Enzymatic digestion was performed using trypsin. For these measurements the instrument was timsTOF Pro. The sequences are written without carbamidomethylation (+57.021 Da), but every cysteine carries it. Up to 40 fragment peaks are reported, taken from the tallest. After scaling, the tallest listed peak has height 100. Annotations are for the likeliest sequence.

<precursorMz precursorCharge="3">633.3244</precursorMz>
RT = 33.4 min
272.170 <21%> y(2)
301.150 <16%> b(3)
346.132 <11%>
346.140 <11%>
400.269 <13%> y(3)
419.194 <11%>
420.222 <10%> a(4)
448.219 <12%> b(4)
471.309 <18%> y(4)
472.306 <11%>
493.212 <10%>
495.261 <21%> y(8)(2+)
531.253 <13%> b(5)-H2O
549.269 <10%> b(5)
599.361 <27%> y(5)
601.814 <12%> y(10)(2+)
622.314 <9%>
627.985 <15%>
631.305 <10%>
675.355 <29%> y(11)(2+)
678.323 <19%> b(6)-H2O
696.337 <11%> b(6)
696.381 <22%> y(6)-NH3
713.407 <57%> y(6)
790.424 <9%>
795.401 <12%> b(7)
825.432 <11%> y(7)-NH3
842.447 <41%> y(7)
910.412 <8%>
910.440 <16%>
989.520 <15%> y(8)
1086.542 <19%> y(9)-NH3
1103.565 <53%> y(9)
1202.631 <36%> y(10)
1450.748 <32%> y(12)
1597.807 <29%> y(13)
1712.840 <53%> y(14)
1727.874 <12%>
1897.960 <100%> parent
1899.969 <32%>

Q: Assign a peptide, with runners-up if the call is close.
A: GKDFTFVNFENQAKPR [99%]

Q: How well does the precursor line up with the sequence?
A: The m/z should be 633.3234 in theory, so the error is +1.6 ppm.